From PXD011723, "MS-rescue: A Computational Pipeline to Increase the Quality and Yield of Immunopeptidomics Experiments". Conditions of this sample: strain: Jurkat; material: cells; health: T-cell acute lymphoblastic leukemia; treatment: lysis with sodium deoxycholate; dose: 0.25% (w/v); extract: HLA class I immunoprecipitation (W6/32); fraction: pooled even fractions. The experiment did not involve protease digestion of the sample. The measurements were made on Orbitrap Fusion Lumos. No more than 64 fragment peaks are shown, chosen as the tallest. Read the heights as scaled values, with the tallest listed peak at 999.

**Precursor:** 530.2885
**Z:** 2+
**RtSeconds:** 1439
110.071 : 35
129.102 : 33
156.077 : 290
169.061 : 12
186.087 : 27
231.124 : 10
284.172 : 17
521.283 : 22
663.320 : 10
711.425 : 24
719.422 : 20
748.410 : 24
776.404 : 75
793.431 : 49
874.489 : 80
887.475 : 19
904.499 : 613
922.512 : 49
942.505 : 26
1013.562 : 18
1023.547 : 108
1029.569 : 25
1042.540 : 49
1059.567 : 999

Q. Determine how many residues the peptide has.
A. The peptide is 9 residues long.

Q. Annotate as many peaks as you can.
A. y(1) +H = 156.077, y(2) +K = 284.172, y(6) = 711.425, y(7) +Y = 874.489, b(2) +GQ = 186.087, b(6) = 663.320, b(7) +L = 776.404, b(8) +K = 904.499, b(2)-NH3 = 169.061, b(8)-NH3 = 887.475, a(7) = 748.410, precursor-H2O++ = 521.283, precursor = 1059.567, Imm-H = 110.071

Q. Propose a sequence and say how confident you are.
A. GQYSRALKH
Match confidence: almost certain

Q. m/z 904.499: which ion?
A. The ion observed at m/z 904.499 is b(8). It represents the first 8 residues (GQYSRALK), charge 1+.

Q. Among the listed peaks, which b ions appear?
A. b2, b6, b7 and b8.